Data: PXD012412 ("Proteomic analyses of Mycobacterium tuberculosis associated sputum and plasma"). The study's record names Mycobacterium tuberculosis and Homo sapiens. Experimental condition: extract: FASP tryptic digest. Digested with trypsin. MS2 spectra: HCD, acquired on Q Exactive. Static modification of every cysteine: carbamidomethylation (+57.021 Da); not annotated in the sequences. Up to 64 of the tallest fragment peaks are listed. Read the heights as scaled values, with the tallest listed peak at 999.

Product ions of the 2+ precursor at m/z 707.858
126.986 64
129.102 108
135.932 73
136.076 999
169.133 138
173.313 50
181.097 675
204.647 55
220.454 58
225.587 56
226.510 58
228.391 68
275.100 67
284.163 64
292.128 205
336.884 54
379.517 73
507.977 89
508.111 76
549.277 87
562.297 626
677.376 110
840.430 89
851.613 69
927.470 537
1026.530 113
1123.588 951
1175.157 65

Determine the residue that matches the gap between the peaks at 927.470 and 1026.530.
With a residue mass of 99.068, valine (V) matches the gap of 99.060.

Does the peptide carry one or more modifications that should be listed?
No, none to report.

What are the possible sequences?
YQPVSYKLCTR
Confidence in the match: 99%

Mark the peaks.
y(4) 549.28
y(5) 677.38
y(6) 840.43
y(7) 927.47
y(8) 1026.53
y(9) 1123.59
y(9)^2 562.30
b(2) 292.13
b(2)-NH3 275.10
immonium Y 136.08

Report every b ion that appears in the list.
b2.

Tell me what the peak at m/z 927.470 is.
What appears at m/z 927.470 is y(7), namely the last 7 residues (SYKLCTR), charge 1+.

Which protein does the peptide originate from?
Pancreatic alpha-amylase (AMY2A, P04746, Homo sapiens), residues 77 to 87 (other genes whose proteins hold it: 2).